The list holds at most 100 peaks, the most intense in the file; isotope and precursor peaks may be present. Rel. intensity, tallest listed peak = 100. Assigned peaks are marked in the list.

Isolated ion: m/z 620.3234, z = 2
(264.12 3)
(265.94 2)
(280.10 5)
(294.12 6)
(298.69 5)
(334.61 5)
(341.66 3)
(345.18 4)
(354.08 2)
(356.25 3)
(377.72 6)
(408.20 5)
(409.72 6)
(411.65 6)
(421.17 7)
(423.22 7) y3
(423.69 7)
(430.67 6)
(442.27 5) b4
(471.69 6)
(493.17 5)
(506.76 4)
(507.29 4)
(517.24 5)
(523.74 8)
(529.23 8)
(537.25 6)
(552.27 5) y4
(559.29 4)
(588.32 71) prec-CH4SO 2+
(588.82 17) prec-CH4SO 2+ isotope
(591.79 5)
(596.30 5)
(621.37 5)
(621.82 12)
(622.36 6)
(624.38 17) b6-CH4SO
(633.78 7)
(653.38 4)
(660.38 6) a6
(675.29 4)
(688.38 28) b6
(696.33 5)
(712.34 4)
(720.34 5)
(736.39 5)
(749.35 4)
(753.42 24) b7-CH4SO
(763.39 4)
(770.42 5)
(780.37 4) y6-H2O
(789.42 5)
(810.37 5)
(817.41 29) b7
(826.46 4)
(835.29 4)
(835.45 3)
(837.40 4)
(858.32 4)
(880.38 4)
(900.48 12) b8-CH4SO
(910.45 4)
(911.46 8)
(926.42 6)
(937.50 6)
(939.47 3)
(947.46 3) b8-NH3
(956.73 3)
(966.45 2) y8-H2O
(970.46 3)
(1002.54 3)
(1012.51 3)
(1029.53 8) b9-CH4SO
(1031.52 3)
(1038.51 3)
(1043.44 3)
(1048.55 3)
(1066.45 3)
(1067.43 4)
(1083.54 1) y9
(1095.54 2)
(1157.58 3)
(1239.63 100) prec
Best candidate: RVVSM[+15.9949]VEFEK, good, 90%
Monoisotopic mass: 1238.6329 Da; Backbone bonds with an ion: 4 of 9; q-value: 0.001; Protein match: ATP-dependent zinc metalloprotease FtsH (ftsH, Q8X9L0); Residues: 378-387; Order taken from the database: V2-S4, M5-V6, F8-K10

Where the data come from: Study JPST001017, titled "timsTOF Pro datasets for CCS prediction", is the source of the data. Species of origin: Escherichia coli. Tryptic digest of Escherichia coli proteins was fractionated by strong cation exchange (SCX) StageTips and measured on a trapped ion mobility instrument. The data serve to test a model that predicts peptide collision cross section (CCS) values. Recorded for this sample: run type: fraction series; extract: tryptic digest, SCX StageTip fractionation; fraction: SCX fraction 1. Proteolysis was carried out with trypsin. MS used: timsTOF Pro.